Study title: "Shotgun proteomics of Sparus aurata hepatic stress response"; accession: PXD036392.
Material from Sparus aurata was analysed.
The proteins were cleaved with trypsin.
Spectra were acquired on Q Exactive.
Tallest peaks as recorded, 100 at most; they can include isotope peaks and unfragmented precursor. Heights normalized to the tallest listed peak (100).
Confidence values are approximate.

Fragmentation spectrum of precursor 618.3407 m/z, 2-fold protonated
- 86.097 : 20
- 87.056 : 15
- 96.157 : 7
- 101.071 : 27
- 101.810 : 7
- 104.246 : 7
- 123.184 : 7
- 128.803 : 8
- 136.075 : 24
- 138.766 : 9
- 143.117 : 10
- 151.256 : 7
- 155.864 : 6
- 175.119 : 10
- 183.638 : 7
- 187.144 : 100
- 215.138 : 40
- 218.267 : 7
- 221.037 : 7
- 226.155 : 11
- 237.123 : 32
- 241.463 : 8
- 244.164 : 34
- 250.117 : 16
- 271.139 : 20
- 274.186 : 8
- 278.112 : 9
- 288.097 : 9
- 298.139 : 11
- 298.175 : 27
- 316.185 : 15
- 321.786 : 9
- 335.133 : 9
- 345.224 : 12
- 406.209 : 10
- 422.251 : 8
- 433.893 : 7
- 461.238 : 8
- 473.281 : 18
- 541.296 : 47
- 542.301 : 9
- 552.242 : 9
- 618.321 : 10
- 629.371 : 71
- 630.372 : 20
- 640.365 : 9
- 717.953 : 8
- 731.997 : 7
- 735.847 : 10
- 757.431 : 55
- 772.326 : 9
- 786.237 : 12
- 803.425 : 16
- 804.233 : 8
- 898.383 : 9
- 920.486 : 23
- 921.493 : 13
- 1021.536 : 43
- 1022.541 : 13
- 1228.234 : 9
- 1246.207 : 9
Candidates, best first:
#1 TLTYQGVQAVR [99%]
Modifications: none
Molecular formula: C54H90N16O17
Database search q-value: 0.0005
Observed mass: 1234.667 Da
Ions assigned: {"86.097": "imm. L/I", "101.071": "imm. Q", "136.075": "imm. Y", "175.119": "y1", "187.144": "a2", "215.138": "b2", "274.186": "y2", "298.175": "b3-H2O", "316.185": "b3", "345.224": "y3", "461.238": "b4-H2O", "473.281": "y4", "629.371": "y6", "630.372": "y6 iso1", "757.431": "y7", "920.486": "y8", "921.493": "y8 iso1", "1021.536": "y9", "1022.541": "y9 iso1"}